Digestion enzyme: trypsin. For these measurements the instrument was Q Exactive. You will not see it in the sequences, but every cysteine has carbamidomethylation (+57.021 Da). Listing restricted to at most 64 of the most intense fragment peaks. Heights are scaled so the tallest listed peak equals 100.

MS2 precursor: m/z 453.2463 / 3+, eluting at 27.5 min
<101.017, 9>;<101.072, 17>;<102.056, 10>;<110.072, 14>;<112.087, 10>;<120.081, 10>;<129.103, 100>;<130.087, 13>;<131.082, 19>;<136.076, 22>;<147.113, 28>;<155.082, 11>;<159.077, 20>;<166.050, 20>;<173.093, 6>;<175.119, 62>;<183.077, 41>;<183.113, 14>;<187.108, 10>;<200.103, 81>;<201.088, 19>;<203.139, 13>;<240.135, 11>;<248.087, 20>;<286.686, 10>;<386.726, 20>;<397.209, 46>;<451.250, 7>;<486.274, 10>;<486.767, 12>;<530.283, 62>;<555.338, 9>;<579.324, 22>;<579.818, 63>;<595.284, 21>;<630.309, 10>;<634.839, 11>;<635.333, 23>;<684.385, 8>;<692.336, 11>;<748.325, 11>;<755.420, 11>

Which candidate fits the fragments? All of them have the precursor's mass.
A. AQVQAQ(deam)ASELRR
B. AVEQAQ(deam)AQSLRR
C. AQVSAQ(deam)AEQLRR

Candidate C: AQVSAQ(deam)AEQLRR.

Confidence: 99%
Assigned peaks: 101.072 = imm(Q), 102.056 = imm(E), 112.087 = imm(R-NH3), 131.082 = internal SA-CO, 159.077 = internal SA, 173.093 = internal AQ(deam)-CO, 175.119 = y1, 183.077 = b2-NH3, 187.108 = internal VS, 200.103 = b2, 201.088 = internal AQ(deam), 286.686 = y4²⁺, 386.726 = y6²⁺, 451.250 = y7²⁺, 486.767 = y8²⁺, 530.283 = y9²⁺, 555.338 = y4-NH3, 579.818 = y10²⁺, 634.839 = y11-H2O²⁺, 635.333 = y11-NH3²⁺, 684.385 = y5-NH3, 755.420 = y6-NH3